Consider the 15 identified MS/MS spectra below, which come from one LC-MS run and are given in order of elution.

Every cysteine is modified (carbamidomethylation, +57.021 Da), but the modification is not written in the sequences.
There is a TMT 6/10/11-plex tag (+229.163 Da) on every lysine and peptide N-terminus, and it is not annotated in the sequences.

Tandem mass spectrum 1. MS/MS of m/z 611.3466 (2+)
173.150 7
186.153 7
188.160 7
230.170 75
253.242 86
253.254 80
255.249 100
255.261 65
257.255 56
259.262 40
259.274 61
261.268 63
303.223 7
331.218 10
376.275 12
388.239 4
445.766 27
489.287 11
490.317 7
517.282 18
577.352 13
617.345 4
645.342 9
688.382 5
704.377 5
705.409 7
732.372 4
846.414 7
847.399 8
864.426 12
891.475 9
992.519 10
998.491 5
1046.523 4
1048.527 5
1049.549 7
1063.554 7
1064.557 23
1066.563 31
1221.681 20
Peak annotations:
cleaved tag 230.170
a_1 303.223
b_1 331.218
y_1 376.275
b_2 388.239
a_3 489.287
y_2 490.317
b_3 517.282
y_3 577.352
a_4 617.345
b_4 645.342
y_4-NH3 688.382
a_5 704.377
y_4 705.409
b_5 732.372
b_6 846.414
y_6 891.475
parent 1221.681
Putative peptide: TGEQSNK
ID confidence: 90%
Intensity explained: 24%; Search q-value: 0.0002

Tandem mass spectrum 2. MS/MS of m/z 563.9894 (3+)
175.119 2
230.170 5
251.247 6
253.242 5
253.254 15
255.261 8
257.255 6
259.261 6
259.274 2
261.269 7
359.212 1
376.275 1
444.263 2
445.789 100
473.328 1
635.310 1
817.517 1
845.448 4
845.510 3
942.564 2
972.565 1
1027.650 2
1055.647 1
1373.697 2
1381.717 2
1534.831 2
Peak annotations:
y_1 175.119
cleaved tag 230.170
b_1 359.212
y_6 635.310
a_3 817.517
y_8 845.448
b_3 845.510
b_4 942.564
a_5 1027.650
b_5 1055.647
Putative peptide: EKEPIASSTNR
ID confidence: 90%
Intensity explained: 12%; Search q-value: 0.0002

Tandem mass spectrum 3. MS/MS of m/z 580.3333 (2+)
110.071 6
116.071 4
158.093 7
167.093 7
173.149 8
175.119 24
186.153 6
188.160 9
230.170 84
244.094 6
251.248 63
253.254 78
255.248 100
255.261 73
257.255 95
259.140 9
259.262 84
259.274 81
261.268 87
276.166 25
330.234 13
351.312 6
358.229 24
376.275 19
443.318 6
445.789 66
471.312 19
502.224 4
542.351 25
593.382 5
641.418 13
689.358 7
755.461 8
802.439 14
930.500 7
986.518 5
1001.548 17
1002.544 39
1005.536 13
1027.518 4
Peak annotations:
y_1-NH3 158.093
y_1 175.119
cleaved tag 230.170
y_2-NH3 259.140
y_2 276.166
a_1 330.234
b_1 358.229
a_2 443.318
b_2 471.312
y_4-NH3 502.224
b_3 542.351
b_4 641.418
y_6 689.358
b_5 755.461
y_7 802.439
Putative peptide: QIAVNETR
ID confidence: 99%
Intensity explained: 24%; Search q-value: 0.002

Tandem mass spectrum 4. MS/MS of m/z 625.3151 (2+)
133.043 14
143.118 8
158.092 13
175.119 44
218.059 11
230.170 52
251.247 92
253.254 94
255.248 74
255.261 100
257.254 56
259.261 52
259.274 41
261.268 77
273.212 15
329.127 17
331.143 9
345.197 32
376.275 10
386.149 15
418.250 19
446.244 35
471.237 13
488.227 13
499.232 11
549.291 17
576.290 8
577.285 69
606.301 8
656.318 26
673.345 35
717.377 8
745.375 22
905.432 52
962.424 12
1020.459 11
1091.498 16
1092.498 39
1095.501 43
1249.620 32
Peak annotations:
immonium C(cam) 133.043
y_1-NH3 158.092
y_1 175.119
cleaved tag 230.170
int. PAC 329.127
int. CGI 331.143
b_1 345.197
int. PACG 386.149
a_2 418.250
b_2 446.244
y_4-NH3 488.227
int. PACGI 499.232
a_3 549.291
y_5 576.290
b_3 577.285
y_6 673.345
a_5 717.377
b_5 745.375
y_8 905.432
b_7 962.424
parent 1249.620
Putative peptide: DTMPACGIR
ID confidence: 99%
Intensity explained: 40%; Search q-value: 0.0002

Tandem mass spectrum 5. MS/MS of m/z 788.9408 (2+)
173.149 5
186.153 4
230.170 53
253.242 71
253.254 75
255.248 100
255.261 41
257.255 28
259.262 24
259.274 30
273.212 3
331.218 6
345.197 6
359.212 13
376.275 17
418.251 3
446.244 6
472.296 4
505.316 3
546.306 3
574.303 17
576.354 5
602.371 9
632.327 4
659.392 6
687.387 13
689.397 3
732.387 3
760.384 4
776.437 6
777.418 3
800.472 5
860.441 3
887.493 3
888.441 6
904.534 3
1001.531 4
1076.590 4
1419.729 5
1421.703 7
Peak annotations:
cleaved tag 230.170
a_1 331.218
b_1 359.212
y_1 376.275
b_2 472.296
y_2 505.316
y_3 576.354
b_3 632.327
a_4 732.387
b_4 760.384
y_5-NH3 800.472
b_5 888.441
b_6 1001.531
Putative peptide: ELCQQLAEK
ID confidence: 90%
Intensity explained: 21%; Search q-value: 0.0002

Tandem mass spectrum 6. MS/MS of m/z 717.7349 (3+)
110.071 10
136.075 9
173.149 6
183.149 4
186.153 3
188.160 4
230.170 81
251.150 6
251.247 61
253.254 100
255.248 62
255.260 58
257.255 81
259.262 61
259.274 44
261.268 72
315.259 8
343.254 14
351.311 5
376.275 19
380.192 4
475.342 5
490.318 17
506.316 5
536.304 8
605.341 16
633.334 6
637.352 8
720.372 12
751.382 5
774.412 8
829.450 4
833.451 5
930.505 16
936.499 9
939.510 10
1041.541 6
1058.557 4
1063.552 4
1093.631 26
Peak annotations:
immonium Y 136.075
cleaved tag 230.170
a_1 315.259
b_1 343.254
y_1 376.275
y_2 490.318
b_2 506.316
y_3 605.341
y_4 720.372
y_5 833.451
y_6 930.505
y_7-NH3 1041.541
y_7 1058.557
b_5 1093.631
Putative peptide: LYKDDQPLDDNK
ID confidence: 99%
Intensity explained: 27%; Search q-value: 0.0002

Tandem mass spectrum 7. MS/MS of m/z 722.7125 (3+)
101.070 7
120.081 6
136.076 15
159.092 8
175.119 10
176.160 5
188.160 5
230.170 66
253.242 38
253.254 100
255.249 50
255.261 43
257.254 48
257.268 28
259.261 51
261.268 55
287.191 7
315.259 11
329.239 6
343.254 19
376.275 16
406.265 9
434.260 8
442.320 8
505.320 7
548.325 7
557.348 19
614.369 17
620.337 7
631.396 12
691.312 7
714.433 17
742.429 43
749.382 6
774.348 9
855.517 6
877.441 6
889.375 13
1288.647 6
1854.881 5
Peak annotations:
immonium Q 101.070
immonium F 120.081
immonium W 159.092
cleaved tag 230.170
b_1 287.191
y_1 376.275
a_2 406.265
b_2 434.260
y_2 505.320
b_3 620.337
b_4 749.382
b_5 877.441
Putative peptide: GFWEQQEEERIEK
ID confidence: 90%
Intensity explained: 19%; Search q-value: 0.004

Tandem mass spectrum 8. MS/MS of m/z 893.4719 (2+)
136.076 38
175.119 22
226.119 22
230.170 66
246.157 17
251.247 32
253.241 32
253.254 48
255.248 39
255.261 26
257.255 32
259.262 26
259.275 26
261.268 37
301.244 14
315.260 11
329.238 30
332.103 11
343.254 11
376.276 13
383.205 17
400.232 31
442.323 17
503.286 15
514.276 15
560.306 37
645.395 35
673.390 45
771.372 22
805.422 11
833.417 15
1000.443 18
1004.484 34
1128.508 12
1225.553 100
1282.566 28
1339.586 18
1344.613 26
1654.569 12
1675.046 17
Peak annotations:
y_1 175.119
cleaved tag 230.170
y_2 246.157
a_1 301.244
b_1 329.238
b_2 442.323
y_12 1344.613
Putative peptide: VLPPSSVCQLDDAR
ID confidence: 90%
Intensity explained: 18%; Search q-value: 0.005

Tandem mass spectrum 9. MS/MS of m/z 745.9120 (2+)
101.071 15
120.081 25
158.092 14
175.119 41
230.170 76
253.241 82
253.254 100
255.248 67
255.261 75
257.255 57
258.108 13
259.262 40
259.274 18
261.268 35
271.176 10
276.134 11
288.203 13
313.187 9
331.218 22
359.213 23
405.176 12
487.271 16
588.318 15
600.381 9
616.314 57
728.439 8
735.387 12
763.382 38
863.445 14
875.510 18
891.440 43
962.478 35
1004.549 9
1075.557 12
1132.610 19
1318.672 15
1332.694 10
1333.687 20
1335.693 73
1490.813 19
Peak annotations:
immonium Q 101.071
immonium F 120.081
y_1-NH3 158.092
y_1 175.119
cleaved tag 230.170
y_2-NH3 271.176
y_2 288.203
int. QAL 313.187
a_1 331.218
b_1 359.213
int. QEF 405.176
b_2 487.271
a_3 588.318
y_5 600.381
b_3 616.314
y_6 728.439
a_4 735.387
b_4 763.382
a_5 863.445
y_7 875.510
b_5 891.440
b_6 962.478
y_8 1004.549
b_7 1075.557
y_9 1132.610
parent 1490.813
Putative peptide: EQEFQALQLR
ID confidence: 99%
Intensity explained: 49%; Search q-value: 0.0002

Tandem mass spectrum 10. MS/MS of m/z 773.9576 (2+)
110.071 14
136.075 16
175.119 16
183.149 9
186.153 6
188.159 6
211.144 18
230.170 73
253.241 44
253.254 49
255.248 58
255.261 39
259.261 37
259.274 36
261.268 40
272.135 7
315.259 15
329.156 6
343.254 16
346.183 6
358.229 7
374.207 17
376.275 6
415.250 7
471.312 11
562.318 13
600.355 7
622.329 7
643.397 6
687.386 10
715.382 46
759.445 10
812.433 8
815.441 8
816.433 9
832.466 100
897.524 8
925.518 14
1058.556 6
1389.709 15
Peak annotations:
cleaved tag 230.170
b_1 358.229
y_1 376.275
b_4 687.386
b_5 816.433
b_7 1058.556
Putative peptide: QTLDEIEIK
ID confidence: 90%
Intensity explained: 14%; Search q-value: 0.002
Likely co-fragmented peptide: LQEDPLYIGNR, 2+, precursor 773.92. Ions: y_1 175.119, y_3 346.183, b_2 471.312, b_3 600.355, y_5 622.329, b_4 715.382, b_5 812.433, y_7 832.466, b_6 925.518

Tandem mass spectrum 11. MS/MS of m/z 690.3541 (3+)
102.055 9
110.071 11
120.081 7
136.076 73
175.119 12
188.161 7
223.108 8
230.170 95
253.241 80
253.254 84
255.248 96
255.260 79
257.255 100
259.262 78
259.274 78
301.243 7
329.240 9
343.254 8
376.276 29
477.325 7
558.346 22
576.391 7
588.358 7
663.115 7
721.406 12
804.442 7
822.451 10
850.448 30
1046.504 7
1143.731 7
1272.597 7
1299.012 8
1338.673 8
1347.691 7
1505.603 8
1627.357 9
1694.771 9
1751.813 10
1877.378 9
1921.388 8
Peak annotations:
immonium E 102.055
immonium Y 136.076
cleaved tag 230.170
y_1 376.276
y_2 477.325
b_4 558.346
y_3-H2O 588.358
b_5 721.406
a_6 822.451
b_6 850.448
y_13-NH3 1751.813
Putative peptide: AGSIYEYSYEAETK
ID confidence: 90%
Intensity explained: 28%; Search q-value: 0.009

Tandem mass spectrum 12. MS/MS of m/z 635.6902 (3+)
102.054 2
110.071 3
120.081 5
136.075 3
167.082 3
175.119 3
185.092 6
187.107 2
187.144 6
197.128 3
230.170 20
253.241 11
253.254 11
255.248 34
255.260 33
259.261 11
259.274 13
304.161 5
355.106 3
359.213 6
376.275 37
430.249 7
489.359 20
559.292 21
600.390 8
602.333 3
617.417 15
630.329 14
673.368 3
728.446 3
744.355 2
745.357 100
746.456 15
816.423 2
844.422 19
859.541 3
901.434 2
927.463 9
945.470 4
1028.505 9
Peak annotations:
immonium E 102.054
cleaved tag 230.170
b_1 359.213
y_1 376.275
b_2 430.249
y_2 489.359
b_3 559.292
y_3-NH3 600.390
a_4 602.333
y_3 617.417
b_4 630.329
y_4-H2O 728.446
b_5 745.357
y_4 746.456
a_6 816.423
b_6 844.422
y_5 859.541
b_7-H2O 927.463
b_7 945.470
b_8-H2O 1028.505
Putative peptide: EAEADVTTLEQIK
ID confidence: 99%
Intensity explained: 66%; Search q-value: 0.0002

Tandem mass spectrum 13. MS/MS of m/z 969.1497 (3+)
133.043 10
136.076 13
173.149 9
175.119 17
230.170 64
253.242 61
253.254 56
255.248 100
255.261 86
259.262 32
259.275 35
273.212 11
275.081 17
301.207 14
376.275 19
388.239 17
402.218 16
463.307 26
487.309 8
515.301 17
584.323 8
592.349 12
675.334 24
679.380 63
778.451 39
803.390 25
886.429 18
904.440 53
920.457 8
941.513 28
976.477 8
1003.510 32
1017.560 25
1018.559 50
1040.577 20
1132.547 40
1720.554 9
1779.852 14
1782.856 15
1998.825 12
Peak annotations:
immonium C(cam) 133.043
immonium Y 136.076
cleaved tag 230.170
int. CGG 275.081
y_1 376.275
b_2 402.218
y_2 463.307
a_3 487.309
b_3 515.301
y_3 592.349
b_4 675.334
y_4 679.380
y_5 778.451
b_5 803.390
b_6-H2O 886.429
b_6 904.440
y_6 941.513
b_7 1003.510
y_7 1040.577
b_8 1132.547
Putative peptide: GDLCQTVETSSACGGIVYVSESK
ID confidence: 99%
Intensity explained: 48%; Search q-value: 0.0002

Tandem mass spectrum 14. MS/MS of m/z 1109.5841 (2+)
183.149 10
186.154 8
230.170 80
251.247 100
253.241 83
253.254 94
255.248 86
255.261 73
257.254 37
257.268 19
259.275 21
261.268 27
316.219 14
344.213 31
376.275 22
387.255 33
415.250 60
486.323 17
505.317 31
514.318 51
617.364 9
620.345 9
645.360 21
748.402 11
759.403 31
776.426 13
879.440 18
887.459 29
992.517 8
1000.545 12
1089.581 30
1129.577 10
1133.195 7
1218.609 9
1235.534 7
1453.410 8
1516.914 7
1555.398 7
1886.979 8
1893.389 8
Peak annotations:
cleaved tag 230.170
a_1 316.219
b_1 344.213
y_1 376.275
a_2 387.255
b_2 415.250
a_3 486.323
y_2 505.317
b_3 514.318
a_4 617.364
y_3 620.345
b_4 645.360
y_4 748.402
b_5 759.403
y_5 879.440
b_6 887.459
b_7 1000.545
y_7 1089.581
b_8 1129.577
Putative peptide: NAVMNQLEPIMQDEK
ID confidence: 99%
Intensity explained: 45%; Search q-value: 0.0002

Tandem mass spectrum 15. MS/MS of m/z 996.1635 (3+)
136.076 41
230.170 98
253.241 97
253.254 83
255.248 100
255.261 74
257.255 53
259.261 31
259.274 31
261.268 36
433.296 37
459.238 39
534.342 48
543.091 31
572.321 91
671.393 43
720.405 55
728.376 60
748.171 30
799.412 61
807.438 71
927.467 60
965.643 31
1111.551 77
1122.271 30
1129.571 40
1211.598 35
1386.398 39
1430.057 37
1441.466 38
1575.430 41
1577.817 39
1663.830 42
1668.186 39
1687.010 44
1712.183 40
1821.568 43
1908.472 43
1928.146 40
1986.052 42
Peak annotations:
immonium Y 136.076
cleaved tag 230.170
y_2 433.296
y_3 534.342
y_5 720.405
b_5 728.376
b_6 799.412
y_6 807.438
b_7 927.467
b_9-H2O 1111.551
b_9 1129.571
Putative peptide: TPNEGAQTTIYCAVDESLSGETGK
ID confidence: 90%
Intensity explained: 32%; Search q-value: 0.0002

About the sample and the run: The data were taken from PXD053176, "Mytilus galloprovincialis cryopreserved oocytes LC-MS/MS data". organism=Mytilus galloprovincialis. Recorded for this sample: material: oocytes; multiplexed conditions: seawater control, DMSO 1.5 M, ethylene glycol 1.5 M, each cryoprotectant with flash freezing or monitored slow freezing; fraction: 3. Digestion of the proteins employed trypsin. Spectrometer: LTQ Orbitrap Elite.